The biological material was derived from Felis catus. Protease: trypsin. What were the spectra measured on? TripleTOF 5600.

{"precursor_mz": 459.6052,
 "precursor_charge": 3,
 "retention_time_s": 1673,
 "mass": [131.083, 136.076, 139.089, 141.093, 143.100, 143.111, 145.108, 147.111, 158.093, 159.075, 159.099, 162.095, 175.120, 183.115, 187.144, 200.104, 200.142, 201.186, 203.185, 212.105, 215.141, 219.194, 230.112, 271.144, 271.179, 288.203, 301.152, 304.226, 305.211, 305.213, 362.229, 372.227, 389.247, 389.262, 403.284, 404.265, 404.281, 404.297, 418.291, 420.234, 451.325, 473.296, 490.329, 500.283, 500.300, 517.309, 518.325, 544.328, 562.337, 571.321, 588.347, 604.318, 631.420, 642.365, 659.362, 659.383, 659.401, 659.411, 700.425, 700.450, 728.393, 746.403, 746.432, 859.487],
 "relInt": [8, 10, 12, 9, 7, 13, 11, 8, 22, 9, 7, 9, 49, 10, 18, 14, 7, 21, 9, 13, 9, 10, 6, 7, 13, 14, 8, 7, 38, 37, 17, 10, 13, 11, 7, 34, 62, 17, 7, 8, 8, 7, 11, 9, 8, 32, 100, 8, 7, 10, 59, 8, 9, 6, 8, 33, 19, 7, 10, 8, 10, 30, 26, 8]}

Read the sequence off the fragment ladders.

Precursor m/z 459.6052 at 3+ works out to 1375.794 Da neutral mass.

y ladder from the C-terminus, baseline water + proton = 19.018:
y1 175.120: +156.102 = R
y2 288.203: +113.083 = L/I
y3 389.247: +101.044 = T
y4 517.309: +128.062 = Q
y5 588.347: +71.038 = A
y6 659.383: +71.036 = A
Delta mass, final y ion to intact peptide (MH+): 717.42 = a stretch of undetermined residues

b-ion ladder, read starting at the N-terminus, from a single proton (1.007):
b1 404.281: +403.274 = V with the terminal +304.21
b2 518.325: +114.044 = N

Given the precursor mass, the b ion at 518.325 and the y ion at 659.383 break bonds that are 200.10 apart: a gap that fits L/I + S, or T + V (order open)

The steps fix [iTRAQ8plex]-VN{200.10}AAQTLR, where a mass stands for residues that they leave open. Any L could be I.

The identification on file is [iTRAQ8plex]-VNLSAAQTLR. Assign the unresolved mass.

LS weighs 200.116, for the gap of 200.10.
Total: 1375.809 Da calculated, 1375.794 Da from the precursor.

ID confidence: 99%
Assignments:
158.093  y1-NH3
159.075  int. SA
175.120  y1
187.144  int. TL-CO
200.104  int. AQ
212.105  int. QT-H2O
215.141  int. TL
230.112  int. QT
271.179  y2-NH3
288.203  y2
301.152  int. AQT
305.213  intact tag
372.227  y3-NH3
389.247  y3
404.281  b1
490.329  a2
500.283  y4-NH3
517.309  y4
518.325  b2
571.321  y5-NH3
588.347  y5
659.383  y6
700.425  b4-H2O